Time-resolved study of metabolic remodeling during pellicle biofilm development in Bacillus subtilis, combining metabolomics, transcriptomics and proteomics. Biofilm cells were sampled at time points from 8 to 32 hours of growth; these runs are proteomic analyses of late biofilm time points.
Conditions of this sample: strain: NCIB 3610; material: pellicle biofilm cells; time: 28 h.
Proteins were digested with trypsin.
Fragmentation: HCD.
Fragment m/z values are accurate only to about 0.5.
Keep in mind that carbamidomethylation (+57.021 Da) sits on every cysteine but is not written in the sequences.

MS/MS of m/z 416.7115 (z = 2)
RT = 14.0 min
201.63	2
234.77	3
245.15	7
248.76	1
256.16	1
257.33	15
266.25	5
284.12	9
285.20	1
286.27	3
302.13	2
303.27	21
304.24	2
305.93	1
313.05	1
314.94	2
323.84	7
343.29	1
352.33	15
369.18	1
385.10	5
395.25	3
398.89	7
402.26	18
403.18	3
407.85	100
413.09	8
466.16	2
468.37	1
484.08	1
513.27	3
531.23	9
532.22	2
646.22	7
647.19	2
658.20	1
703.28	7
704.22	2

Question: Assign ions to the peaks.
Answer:
407.85,precursor-H2O++
303.27,y2
402.26,y3
257.33,y4-H2O++
352.33,y6++
284.12,b3-H2O
531.23,y4
413.09,b4-H2O
646.22,y5
323.84,y5++
703.28,y6
266.25,y4++
385.10,y3-NH3
513.27,y4-H2O
286.27,y2-NH3
647.19,y5 isotope
704.22,y6 isotope
532.22,y4 isotope

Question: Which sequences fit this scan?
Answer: EGDEVKR (99%)

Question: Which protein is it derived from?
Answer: ATP synthase subunit alpha (atpA, P37808), residues 84 to 90.

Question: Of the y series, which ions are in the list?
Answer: y2, y3, y4, y5 and y6.

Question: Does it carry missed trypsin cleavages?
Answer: Yes, 1; the enzyme did not cut after K6.